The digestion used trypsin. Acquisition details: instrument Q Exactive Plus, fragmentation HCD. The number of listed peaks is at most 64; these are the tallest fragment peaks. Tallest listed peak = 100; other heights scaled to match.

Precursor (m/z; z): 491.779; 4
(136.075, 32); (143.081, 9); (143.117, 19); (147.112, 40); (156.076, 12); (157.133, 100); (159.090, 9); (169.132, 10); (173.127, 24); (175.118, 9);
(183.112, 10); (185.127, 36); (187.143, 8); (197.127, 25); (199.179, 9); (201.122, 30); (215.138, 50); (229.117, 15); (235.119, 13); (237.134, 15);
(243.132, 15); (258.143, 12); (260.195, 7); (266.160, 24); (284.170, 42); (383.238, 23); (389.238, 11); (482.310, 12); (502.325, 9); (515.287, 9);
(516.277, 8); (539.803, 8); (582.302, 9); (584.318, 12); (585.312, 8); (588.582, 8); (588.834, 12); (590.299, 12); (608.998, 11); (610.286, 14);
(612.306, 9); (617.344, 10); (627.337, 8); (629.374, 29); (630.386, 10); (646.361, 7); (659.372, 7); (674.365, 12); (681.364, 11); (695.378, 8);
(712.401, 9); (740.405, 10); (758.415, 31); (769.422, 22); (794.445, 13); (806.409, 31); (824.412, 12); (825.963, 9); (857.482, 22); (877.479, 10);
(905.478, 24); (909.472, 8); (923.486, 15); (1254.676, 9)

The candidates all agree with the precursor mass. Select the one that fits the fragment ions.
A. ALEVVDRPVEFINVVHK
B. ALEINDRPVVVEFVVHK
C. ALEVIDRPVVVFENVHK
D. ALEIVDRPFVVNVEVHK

The peptide is ALEINDRPVVVEFVVHK (B). Looking at matched b and y ions, we get 7 for A, 12 for B, 5 for C and 6 for D.

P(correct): 99%
Explained peaks:
ion	m/z
a2	157.133
y2	284.170
y1	147.112
b2	185.127
y6	758.415
y5	629.374
y2-H2O	266.160
y3	383.238
y7	857.482
y13²⁺	769.422
y4	482.310
y6-H2O	740.405
y14²⁺	825.963
y12²⁺	712.401
b8	909.472